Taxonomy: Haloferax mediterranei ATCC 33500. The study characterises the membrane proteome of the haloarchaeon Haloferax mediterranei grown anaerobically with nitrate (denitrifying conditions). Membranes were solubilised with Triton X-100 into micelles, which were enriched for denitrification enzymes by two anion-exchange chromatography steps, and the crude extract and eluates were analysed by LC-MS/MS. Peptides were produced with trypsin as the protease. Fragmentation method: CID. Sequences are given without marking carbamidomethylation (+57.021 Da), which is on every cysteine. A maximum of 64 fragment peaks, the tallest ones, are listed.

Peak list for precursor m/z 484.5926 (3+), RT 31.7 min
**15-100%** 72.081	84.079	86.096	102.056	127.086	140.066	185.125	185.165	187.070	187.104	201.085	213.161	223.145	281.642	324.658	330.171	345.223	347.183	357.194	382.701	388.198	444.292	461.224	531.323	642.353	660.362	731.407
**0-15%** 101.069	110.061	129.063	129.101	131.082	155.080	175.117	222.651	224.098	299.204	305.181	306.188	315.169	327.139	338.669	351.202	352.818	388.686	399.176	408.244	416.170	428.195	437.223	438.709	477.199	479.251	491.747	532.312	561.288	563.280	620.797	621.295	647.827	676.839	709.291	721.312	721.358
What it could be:
1. VLGHDAQAESVAVR	99%
Mods: none | Molecular formula: C61H102N20O21 | Calculated monoisotopic mass: 1450.7528 Da | Mass error: +2.2 ppm | Bonds covered: 8 of 13
Marked peaks: 72.081 imm. V | 86.096 imm. L/I | 102.056 imm. E | 175.117 y1 | 185.165 a2 | 187.070 DA internal | 201.085 AE internal | 213.161 b2 | 222.651 y4(2+) | 345.223 y3 | 357.194 y7-18(2+) | 388.198 b8-17(2+) | 444.292 y4 | 461.224 b9(2+) | 531.323 y5 | 642.353 y6-18 | 660.362 y6 | 676.839 y13(2+) | 721.358 b7 | 731.407 y7